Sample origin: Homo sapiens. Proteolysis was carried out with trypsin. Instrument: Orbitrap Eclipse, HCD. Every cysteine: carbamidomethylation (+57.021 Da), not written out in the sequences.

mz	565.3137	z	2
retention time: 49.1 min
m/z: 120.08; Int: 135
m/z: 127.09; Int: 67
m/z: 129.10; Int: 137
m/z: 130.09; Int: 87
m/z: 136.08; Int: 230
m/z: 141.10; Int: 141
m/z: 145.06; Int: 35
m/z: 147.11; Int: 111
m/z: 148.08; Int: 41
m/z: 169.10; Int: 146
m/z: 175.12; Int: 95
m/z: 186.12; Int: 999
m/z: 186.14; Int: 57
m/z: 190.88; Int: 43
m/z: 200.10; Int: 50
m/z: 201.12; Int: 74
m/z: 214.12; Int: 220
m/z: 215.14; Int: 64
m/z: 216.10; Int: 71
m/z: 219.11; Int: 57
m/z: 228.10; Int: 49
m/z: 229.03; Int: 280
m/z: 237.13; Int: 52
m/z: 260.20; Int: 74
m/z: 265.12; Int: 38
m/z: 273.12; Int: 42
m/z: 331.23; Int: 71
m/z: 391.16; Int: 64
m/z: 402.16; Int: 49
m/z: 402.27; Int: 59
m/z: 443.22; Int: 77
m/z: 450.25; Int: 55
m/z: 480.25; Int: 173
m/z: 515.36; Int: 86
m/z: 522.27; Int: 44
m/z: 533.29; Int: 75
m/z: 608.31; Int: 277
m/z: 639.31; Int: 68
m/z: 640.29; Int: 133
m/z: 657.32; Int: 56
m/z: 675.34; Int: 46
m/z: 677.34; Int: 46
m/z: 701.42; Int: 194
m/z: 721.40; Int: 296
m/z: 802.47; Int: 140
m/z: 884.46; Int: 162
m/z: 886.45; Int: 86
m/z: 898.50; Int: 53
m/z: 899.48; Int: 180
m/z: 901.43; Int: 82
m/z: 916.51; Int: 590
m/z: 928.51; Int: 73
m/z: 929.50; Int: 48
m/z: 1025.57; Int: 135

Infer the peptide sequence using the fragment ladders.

Given a precursor m/z of 565.3137 and a charge of 2+, the neutral mass equals 1128.613 Da.

With water plus a proton (19.018) as the starting point, the y ladder from the C-terminus reads:
y1 147.11: +128.09 = K
y2 260.20: +113.09 = L/I
y3 331.23: +71.03 = A
y4 402.27: +71.04 = A
y5 515.36: +113.09 = L/I
y? 701.42: +186.06 = a gap (could be W, or A + D, or E + G, in either order)
y? 802.47: +101.05 = T
y? 916.51: +114.04 = N
Last y -> MH+ (whole peptide): 213.11 = a gap (could be G + R, or N + V, in either order)

These singly charged ions give only part of the sequence: (213.11 Da)NT(186.06 Da)LAALK. L is written for L/I.

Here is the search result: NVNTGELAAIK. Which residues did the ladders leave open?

- NV: calculated 213.111, observed 213.11
- GE: calculated 186.064, observed 186.06
Whole peptide: calculated 1128.614 Da, measured 1128.613.

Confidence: almost certain, 99%
Matched peaks: 129.10 y1-H2O; 130.09 y1-NH3; 147.11 y1; 186.12 a2; 214.12 b2; 216.10 NT internal; 260.20 y2; 331.23 y3; 402.27 y4; 450.25 y9-NH3 2+; 515.36 y5; 701.42 y7; 802.47 y8; 898.50 y9-H2O; 899.48 y9-NH3; 916.51 y9
Probably mixed in: SGTYLQGTFR/2 at m/z 565.29, with 145.06 b2; 175.12 y1; 480.25 y4; 608.31 y5; 721.40 y6; 884.46 y7